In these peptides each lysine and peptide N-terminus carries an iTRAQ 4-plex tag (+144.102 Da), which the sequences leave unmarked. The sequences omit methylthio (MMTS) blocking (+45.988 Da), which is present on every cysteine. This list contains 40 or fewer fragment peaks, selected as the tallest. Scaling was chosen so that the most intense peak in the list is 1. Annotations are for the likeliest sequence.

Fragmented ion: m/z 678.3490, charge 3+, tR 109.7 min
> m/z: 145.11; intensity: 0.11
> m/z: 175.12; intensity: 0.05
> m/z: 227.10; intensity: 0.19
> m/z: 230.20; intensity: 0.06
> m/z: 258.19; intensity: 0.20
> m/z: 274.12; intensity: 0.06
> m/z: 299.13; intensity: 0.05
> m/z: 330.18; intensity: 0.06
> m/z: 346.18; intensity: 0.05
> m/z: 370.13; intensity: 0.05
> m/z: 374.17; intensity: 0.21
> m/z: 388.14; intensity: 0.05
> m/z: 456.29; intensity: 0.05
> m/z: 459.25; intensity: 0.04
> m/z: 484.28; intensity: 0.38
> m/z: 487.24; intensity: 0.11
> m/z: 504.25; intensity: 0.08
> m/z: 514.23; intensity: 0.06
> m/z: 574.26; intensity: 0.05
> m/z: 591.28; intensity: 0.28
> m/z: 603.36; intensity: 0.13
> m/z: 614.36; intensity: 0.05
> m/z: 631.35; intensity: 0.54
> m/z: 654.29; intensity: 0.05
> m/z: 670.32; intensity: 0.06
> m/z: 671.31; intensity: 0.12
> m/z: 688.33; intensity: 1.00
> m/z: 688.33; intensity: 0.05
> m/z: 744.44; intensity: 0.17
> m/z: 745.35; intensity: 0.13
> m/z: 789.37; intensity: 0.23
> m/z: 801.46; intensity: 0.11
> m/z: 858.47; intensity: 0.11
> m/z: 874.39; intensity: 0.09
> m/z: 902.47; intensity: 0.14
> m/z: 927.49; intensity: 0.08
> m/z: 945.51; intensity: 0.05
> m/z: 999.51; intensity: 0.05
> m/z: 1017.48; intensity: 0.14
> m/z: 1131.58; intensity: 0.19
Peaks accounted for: y1+ at 175.12 | y4+ at 504.25 | y5+ at 591.28 | y6+ at 688.33 | y7+ at 789.37 | y8+ at 902.47 | y9+ at 1017.48 | b1+ at 258.19 | b3+ at 484.28 | b4+ at 631.35 | b5+ at 744.44 | b6+ at 801.46 | b7+ at 858.47 | b8+ at 945.51 | b10+ at 1131.58 | y5-NH3+ at 574.26 | y6-H2O+ at 670.32 | y6-NH3+ at 671.31 | y9-H2O+ at 999.51 | b8-H2O+ at 927.49 | a1+ at 230.20 | a3+ at 456.29 | a4+ at 603.36 | PEF internal at 374.17
Hits:
1. LPEFIGGSADLTPSNNTR: 0.65
2. LPEFLGGSADLTPSNNTR: 0.30
Observed mass: 2032.025 Da

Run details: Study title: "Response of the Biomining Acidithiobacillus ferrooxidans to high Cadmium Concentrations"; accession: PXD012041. The sample was prepared from Acidithiobacillus ferrooxidans ATCC 53993. Experimental condition: strain: ATCC 53993; material: cells; itraq mix: control (114), adapted to 100 mM CdSO4 (115), 60 min shock in 75 mM CdSO4 (116). The sample was digested using trypsin. Source instrument: TripleTOF 5600.